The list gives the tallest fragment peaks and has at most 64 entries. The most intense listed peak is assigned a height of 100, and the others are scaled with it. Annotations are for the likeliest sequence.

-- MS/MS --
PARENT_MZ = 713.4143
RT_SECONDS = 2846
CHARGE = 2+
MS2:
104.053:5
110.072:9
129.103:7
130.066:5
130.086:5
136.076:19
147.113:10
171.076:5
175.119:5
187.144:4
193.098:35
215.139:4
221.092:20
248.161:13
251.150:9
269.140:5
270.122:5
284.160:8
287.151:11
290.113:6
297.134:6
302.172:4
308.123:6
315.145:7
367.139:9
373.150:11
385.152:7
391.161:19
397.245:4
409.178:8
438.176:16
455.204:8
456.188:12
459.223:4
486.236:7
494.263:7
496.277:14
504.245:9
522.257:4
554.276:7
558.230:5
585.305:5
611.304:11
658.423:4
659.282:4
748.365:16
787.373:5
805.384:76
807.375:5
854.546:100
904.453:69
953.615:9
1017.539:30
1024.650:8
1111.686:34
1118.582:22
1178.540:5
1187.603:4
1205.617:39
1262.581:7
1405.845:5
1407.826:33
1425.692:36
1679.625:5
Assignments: 175.119 y1 | 287.151 a2 | 297.134 b2-H2O | 315.145 b2 | 385.152 b3-NH3 | 455.204 b4-H2O | 456.188 b4-NH3 | 554.276 b5-H2O | 658.423 y6 | 854.546 y8 | 953.615 y9 | 1024.650 y10 | 1111.686 y11
ID: QWSAVPVIVLSAR - 99%
PTMs: none
Calculated monoisotopic mass: 1424.8140 Da
Error: +0.0 ppm
Bonds covered: 6 of 12
Residues whose order the peaks leave open: Q1-W2, P6-V7, I8-A12

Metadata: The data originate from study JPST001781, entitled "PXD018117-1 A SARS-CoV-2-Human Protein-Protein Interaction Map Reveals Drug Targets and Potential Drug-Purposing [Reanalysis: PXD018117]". Protease: trypsin. Spectra from Q Exactive Plus.